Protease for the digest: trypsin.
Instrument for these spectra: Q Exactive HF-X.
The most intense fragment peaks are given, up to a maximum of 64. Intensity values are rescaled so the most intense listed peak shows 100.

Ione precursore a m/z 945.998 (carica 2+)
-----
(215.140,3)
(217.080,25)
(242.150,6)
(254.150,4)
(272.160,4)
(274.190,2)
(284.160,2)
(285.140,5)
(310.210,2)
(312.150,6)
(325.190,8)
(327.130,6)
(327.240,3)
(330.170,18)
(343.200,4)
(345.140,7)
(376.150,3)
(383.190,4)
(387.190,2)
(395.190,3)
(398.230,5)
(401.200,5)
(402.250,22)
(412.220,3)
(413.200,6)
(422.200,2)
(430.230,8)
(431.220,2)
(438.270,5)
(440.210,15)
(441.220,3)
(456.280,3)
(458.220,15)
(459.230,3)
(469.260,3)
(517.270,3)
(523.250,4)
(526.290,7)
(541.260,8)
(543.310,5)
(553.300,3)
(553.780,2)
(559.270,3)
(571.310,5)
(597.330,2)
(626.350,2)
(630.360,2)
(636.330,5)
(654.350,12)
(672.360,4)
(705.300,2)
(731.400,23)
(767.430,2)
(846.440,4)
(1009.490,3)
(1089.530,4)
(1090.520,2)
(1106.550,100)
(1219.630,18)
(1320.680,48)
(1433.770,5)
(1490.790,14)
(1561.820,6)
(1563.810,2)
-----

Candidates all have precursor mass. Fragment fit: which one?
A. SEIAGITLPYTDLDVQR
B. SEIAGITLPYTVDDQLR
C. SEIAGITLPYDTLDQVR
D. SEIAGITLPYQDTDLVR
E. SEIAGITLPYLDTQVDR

Choose C, SEIAGITLPYDTLDQVR.

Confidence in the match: high
Labelled peaks:
1106.550 → y9
1320.680 → y11
217.080 → b2
731.400 → y6
402.250 → y3
330.170 → b3
1219.630 → y10
440.210 → b5-18
458.220 → b5
1490.790 → y13
654.350 → b7-18
430.230 → a5
312.150 → b3-18
1561.820 → y14
242.150 → internal-IAG
401.200 → b4
1433.770 → y12
571.310 → b6
672.360 → b7
343.200 → internal-AGIT
254.150 → internal-GIT-18
272.160 → internal-GIT
846.440 → y7
383.190 → b4-18
1089.530 → y9-17
1009.490 → y8
215.140 → internal-IT
517.270 → y4
553.300 → b6-18
376.150 → internal-PYD
553.780 → y9^2
767.430 → b8-18
630.360 → y5
274.190 → y2